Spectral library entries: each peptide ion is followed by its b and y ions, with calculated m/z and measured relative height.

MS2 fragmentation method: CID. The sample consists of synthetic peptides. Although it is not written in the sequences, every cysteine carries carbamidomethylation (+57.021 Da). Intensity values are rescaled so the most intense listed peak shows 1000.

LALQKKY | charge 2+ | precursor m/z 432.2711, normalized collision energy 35
-----
182.081 310 <y1+>
185.128 410 <b2+>
283.668 10 <y4++>
298.213 90 <b3+>
310.176 190 <y2+>
340.211 1000 <y5++>
341.734 210 <b6++>
375.729 760 <y6++>
426.271 40 <b4+>
438.271 110 <y3+>
554.366 90 <b5+>
566.330 300 <y4+>
679.414 750 <y5+>
682.461 330 <b6+>
750.451 210 <y6+>
-----

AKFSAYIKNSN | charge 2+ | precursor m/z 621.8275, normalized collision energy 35
-----
200.139 220 <b2+>
220.093 40 <y2+>
288.161 30 <y5++>
334.136 40 <y3+>
347.208 220 <b3+>
369.693 90 <y6++>
391.216 80 <b7++>
405.211 40 <y7++>
434.240 180 <b4+>
455.263 40 <b8++>
462.231 610 <y4+>
505.277 290 <b5+>
512.285 130 <b9++>
522.261 170 <y9++>
555.801 670 <b10++>
575.315 470 <y5+>
586.309 290 <y10++>
668.340 290 <b6+>
738.378 670 <y6+>
781.424 570 <b7+>
809.415 460 <y7+>
896.447 620 <y8+>
909.519 200 <b8+>
1023.562 50 <b9+>
1043.516 1000 <y9+>
1110.594 100 <b10+>
-----

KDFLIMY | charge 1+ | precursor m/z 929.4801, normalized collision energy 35
-----
313.122 10 <y2+>
391.198 40 <b3+>
504.282 160 <b4+>
617.366 720 <b5+>
686.358 20 <y5+>
748.406 1000 <b6+>
-----

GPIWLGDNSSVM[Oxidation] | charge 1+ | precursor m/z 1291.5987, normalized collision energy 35
-----
553.229 20 <y5+>
567.329 110 <b5+>
624.350 70 <b6+>
668.256 70 <y6+>
725.277 330 <y7+>
739.377 280 <b7+>
838.361 430 <y8+>
853.420 230 <b8+>
940.452 240 <b9+>
1024.440 810 <y9+>
1027.484 200 <b10+>
1126.553 1000 <b11+>
1137.525 70 <y10+>
1234.577 80 <y11+>
-----

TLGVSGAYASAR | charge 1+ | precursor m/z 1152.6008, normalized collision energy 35
-----
333.188 120 <y3+>
404.225 200 <y4+>
458.261 70 <b5+>
515.282 230 <b6+>
567.289 340 <y5+>
586.320 200 <b7+>
638.326 370 <y6+>
695.347 720 <y7+>
749.383 170 <b8+>
782.379 360 <y8+>
820.420 190 <b9+>
881.448 350 <y9+>
907.452 90 <b10+>
938.469 1000 <y10+>
978.489 230 <b11+>
1051.553 540 <y11+>
-----

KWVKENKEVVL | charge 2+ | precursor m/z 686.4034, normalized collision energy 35
-----
231.170 21 <y2+>
294.192 32 <y5++>
315.182 21 <b2+>
330.239 11 <y3+>
414.250 43 <b3+>
457.266 43 <b7++>
459.281 21 <y4+>
479.782 21 <y8++>
521.788 43 <b8++>
529.316 43 <y9++>
542.345 65 <b4+>
571.322 452 <b9++>
587.376 65 <y5+>
620.856 1000 <b10++>
622.356 301 <y10++>
671.388 43 <b5+>
701.419 21 <y6+>
785.430 32 <b6+>
830.462 43 <y7+>
913.525 75 <b7+>
958.557 75 <y8+>
1042.568 32 <b8+>
1057.625 54 <y9+>
1141.636 65 <b9+>
1243.704 43 <y10+>
-----

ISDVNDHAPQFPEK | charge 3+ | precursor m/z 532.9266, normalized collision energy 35
-----
201.123 60 <b2+>
316.150 10 <b3+>
373.208 30 <y3+>
426.696 20 <b8++>
477.246 20 <y8++>
520.277 20 <y4+>
591.781 90 <y10++>
641.315 100 <y11++>
698.828 470 <y12++>
725.833 10 <b13++>
742.344 1000 <y13++>
745.388 70 <y6+>
816.425 10 <y7+>
-----

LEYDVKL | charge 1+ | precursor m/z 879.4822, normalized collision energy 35
-----
260.197 150 <y2+>
359.265 260 <y3+>
406.197 170 <b3+>
474.292 40 <y4+>
521.224 600 <b4+>
620.293 1000 <b5+>
637.356 590 <y5+>
748.388 180 <b6+>
766.398 120 <y6+>
-----

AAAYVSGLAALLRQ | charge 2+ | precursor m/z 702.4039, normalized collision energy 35
-----
214.119 20 <b3+>
303.178 150 <y2+>
377.182 110 <b4+>
416.262 220 <y3+>
476.250 210 <b5+>
514.317 20 <y10++>
529.346 160 <y4+>
563.282 250 <b6+>
595.848 90 <y11++>
600.383 220 <y5+>
620.304 90 <b7+>
629.369 1000 <b13++>
631.367 110 <y12++>
666.885 30 <y13++>
671.420 310 <y6+>
733.388 140 <b8+>
784.504 60 <y7+>
804.425 140 <b9+>
841.525 540 <y8+>
875.462 140 <b10+>
928.557 520 <y9+>
988.546 190 <b11+>
1027.626 260 <y10+>
1101.630 170 <b12+>
1190.689 20 <y11+>
1257.731 60 <b13+>
-----